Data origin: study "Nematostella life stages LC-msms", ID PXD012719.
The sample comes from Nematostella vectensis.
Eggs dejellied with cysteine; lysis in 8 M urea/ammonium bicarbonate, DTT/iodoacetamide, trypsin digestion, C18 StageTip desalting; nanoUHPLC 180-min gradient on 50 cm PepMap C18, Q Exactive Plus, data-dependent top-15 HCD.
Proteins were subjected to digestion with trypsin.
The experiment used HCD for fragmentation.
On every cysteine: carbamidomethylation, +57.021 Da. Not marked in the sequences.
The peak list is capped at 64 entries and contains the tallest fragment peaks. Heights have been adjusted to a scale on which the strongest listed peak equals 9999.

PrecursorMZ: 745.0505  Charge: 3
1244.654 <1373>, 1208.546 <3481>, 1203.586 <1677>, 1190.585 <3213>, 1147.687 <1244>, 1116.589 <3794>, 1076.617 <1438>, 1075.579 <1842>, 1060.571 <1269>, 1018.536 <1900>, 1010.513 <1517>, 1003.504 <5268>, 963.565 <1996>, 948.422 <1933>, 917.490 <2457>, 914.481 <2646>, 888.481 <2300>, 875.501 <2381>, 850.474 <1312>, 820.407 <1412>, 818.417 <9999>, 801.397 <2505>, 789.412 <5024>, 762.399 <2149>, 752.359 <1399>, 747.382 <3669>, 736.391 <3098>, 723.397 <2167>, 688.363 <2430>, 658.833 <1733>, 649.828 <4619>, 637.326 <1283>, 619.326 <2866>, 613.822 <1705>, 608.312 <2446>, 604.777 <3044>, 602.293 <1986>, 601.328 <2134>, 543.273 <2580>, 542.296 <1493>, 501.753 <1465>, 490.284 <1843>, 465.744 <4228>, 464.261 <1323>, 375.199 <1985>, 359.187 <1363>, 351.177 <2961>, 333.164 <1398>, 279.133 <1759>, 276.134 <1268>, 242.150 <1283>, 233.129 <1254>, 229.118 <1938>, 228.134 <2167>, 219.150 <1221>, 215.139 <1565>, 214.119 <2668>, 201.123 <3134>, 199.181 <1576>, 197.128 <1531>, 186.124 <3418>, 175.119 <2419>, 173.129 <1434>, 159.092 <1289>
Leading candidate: NVHILTHDLGDTVAQEMLAR
Match probability: 99%
Calculated monoisotopic mass: 2232.1321 Da
Precursor mass error: -1.1 ppm
Share of listed intensity explained: 46%
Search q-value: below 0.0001
Protein's organism: Nematostella vectensis
Order taken from the database: N1-V2, L5-D8, G10-D11, M17-A19
Peak identities: 175.12 y1, 490.28 y4, 619.33 y5, 747.38 y6, 818.42 y7, 917.49 y8, 1018.54 y9, 1190.59 y11, 1010.51 y18^2, 214.12 b2, 351.18 b3, 464.26 b4, 465.74 b8^2, 608.31 b11^2, 658.83 b12^2, 602.29 y5-NH3, 801.40 y7-NH3, 333.16 b3-H2O, 649.83 b12-H2O^2, 186.12 a2, 173.13 int(TV-CO), 197.13 int(LT-H2O), 201.12 int(TV), 215.14 int(LT), 229.12 int(DL)